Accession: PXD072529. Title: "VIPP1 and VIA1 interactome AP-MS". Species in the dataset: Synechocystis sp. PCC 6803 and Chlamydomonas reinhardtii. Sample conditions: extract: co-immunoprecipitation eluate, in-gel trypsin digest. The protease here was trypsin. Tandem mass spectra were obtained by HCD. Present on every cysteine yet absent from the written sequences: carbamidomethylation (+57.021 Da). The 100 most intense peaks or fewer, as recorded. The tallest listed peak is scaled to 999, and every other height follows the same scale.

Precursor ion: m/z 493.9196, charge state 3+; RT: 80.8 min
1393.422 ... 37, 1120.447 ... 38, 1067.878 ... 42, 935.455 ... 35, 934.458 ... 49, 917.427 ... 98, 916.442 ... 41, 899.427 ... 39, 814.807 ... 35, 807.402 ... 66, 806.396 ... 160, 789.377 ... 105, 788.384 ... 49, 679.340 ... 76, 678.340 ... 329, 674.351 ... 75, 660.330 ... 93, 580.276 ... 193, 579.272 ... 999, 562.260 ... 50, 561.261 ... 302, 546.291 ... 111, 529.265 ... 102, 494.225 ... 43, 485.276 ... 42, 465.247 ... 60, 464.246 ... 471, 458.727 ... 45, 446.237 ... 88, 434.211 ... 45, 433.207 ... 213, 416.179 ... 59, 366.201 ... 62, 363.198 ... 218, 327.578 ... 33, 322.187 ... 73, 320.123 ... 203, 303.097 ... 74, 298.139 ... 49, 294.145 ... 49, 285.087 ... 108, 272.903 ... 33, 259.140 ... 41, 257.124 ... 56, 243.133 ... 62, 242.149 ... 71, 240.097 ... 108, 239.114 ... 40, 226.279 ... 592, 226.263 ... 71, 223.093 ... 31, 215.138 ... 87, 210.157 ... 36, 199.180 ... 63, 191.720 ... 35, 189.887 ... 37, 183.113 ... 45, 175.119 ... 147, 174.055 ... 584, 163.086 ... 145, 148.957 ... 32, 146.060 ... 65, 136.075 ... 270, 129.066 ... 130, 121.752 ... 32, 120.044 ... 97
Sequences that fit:
1. W(kyn)ELLQQVDTSTR (confidence 90%)
Mods: oxidation to kynurenine on W1; Elemental formula: C63H102N18O23; Precursor mass error: +0.3 ppm; Explained intensity: 60%; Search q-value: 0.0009
Fragment ions: 163.086: a1 | 175.119: y1 | 215.138: int(EL-CO) | 242.149: int(LQ) | 243.133: int(EL) | 257.124: int(QQ) | 259.140: y2-NH3 | 320.123: b2 | 363.198: y3 | 433.207: b3 | 434.211: b3+i | 446.237: y4-H2O | 458.727: y8-H2O²⁺ | 464.246: y4 | 465.247: y4+i | 546.291: b4 | 561.261: y5-H2O | 562.260: y5-H2O+i | 579.272: y5 | 580.276: y5+i | 660.330: y6-H2O | 674.351: b5 | 678.340: y6 | 679.340: y6+i | 788.384: y7-H2O | 789.377: y7-NH3 | 806.396: y7 | 807.402: y7+i | 916.442: y8-H2O | 917.427: y8-NH3 | 934.458: y8 | 935.455: y8+i